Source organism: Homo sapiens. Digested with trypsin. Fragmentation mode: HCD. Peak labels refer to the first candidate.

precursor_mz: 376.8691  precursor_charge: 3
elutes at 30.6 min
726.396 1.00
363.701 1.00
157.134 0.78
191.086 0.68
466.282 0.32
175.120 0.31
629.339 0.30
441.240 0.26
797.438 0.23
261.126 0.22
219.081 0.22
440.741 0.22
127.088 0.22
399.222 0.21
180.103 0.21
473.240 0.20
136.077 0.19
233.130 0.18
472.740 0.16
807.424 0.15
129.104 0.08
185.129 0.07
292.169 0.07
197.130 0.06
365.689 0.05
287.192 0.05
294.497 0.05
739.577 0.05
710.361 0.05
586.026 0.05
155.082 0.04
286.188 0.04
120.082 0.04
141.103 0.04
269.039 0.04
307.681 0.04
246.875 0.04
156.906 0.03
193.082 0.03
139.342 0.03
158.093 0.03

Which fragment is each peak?
y1 at 175.120, y3 at 466.282, y4 at 629.339, y5 at 726.396, y5++ at 363.701, y6 at 797.438, y6++ at 399.222, y7++ at 472.740, b2 at 185.129, y1-NH3 at 158.093, y2-NH3 at 286.188, y7-CH4SO++ at 440.741, a2 at 157.134, M(ox)A-CO internal at 191.086, M(ox)A internal at 219.081, LM(ox) internal at 261.126, YK internal at 292.169, immonium Y at 136.077

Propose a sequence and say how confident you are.
  ALM(ox)APYYKR | 99%